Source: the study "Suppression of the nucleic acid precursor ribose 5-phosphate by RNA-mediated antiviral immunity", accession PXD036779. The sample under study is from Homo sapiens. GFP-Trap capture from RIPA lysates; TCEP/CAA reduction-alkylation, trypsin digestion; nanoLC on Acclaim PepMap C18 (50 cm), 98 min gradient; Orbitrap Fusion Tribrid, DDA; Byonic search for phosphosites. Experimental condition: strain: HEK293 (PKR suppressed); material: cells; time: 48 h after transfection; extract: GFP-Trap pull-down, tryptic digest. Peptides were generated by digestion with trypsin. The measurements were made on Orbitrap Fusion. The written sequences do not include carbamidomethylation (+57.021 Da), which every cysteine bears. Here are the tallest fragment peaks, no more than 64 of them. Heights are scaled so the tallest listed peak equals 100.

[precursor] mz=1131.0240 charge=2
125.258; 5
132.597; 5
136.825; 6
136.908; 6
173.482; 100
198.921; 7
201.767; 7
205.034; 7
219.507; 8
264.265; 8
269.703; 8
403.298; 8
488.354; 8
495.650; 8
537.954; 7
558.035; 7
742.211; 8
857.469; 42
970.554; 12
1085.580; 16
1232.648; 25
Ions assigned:
857.469	y8
970.554	y9
1085.580	y10
1232.648	y11
Ranked matches:
#1 YYFYDNYFDLPGALLCAR, 0.60